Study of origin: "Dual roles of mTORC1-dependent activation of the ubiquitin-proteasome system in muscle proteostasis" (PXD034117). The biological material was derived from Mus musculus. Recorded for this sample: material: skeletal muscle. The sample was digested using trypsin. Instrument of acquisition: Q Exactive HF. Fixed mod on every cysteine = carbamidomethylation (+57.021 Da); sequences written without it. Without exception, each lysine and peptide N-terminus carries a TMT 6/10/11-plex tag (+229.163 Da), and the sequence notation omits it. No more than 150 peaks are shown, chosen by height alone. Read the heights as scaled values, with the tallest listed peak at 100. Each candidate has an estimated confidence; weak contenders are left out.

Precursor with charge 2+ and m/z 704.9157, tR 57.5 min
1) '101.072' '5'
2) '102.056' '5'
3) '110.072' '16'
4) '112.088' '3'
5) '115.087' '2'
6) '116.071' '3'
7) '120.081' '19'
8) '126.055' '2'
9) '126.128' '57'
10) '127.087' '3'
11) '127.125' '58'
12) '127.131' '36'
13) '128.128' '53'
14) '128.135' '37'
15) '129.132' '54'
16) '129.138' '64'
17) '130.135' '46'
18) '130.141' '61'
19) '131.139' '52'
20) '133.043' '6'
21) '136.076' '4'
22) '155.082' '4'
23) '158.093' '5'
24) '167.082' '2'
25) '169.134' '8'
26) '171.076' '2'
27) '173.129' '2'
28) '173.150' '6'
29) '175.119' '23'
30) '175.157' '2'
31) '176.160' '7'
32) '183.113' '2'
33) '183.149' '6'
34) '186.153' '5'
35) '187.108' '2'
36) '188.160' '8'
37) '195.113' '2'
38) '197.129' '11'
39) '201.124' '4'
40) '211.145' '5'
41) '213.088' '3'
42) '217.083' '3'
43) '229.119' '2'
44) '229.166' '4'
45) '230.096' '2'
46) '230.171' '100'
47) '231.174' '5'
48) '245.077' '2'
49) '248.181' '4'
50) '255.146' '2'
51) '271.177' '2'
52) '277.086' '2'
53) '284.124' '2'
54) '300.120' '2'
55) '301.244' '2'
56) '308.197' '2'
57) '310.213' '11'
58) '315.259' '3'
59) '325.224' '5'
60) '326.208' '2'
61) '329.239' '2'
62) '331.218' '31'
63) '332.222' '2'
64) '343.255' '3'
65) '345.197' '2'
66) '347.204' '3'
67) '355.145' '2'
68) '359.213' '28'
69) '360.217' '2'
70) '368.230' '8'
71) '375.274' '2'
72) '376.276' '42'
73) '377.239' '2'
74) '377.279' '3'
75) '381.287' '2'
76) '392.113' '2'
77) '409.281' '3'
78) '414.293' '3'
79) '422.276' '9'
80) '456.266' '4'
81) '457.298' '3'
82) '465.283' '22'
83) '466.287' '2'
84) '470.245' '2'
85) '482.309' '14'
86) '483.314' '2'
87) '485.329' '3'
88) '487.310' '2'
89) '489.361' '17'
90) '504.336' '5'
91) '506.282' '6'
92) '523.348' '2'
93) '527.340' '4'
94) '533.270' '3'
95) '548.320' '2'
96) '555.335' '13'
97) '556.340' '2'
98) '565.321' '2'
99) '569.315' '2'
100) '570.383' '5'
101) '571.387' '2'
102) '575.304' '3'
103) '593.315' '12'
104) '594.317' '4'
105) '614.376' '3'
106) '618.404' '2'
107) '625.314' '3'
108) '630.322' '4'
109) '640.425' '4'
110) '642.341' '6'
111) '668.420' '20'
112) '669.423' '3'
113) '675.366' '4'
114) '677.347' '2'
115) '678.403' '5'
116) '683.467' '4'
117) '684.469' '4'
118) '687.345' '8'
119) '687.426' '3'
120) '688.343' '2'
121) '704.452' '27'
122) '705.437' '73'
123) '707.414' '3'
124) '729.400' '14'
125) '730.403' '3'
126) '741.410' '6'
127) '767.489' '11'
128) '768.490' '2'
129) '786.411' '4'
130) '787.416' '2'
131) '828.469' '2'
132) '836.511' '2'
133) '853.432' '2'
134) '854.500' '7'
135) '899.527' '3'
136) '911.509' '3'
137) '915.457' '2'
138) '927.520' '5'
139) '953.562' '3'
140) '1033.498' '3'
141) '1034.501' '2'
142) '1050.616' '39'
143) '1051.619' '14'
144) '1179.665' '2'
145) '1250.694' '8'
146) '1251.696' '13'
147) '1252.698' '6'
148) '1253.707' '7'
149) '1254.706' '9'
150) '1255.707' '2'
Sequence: EPVLVCPPLR - 99%
Mods: only the fixed ones; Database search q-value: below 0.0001; Protein: Large ribosomal subunit protein mL50 (Mrpl50, Q8VDT9); Location: 48-57; Species: Mus musculus; Residues the ladder does not order: P7-L9
Fragment assignments: 102.06 [imm E]; 112.09 [imm R-NH3]; 126.13 [tag reporter]; 127.13 [tag reporter]; 127.13 [tag reporter]; 128.13 [tag reporter]; 128.14 [tag reporter]; 129.13 [tag reporter]; 129.14 [tag reporter]; 130.14 [tag reporter]; 130.14 [tag reporter]; 131.14 [tag reporter]; 133.04 [imm C(cam)]; 158.09 [y1-NH3]; 175.12 [y1]; 230.17 [intact tag]; 231.17 [intact tag M+1]; 271.18 [y2-NH3]; 308.20 [PPL internal]; 310.21 [PVL internal]; 331.22 [a1]; 332.22 [a1 M+1]; 355.15 [CPP internal]; 359.21 [b1]; 360.22 [b1 M+1]; 368.23 [y3-NH3]; 409.28 [PVLV internal]; 456.27 [b2]; 465.28 [y4-NH3]; 466.29 [y4-NH3 M+1]; 470.25 [LVCP internal]; 482.31 [y4]; 483.31 [y4 M+1]; 527.34 [a3]; 555.34 [b3]; 556.34 [b3 M+1]; 569.32 [PVLVC internal]; 625.31 [y5-NH3]; 640.43 [a4]; 642.34 [y5]; 668.42 [b4]; 669.42 [b4 M+1]; 741.41 [y6]; 767.49 [b5]; 768.49 [b5 M+1]; 854.50 [y7]; 899.53 [a6]; 927.52 [b6]; 953.56 [y8]; 1050.62 [y9]; 1051.62 [y9 M+1]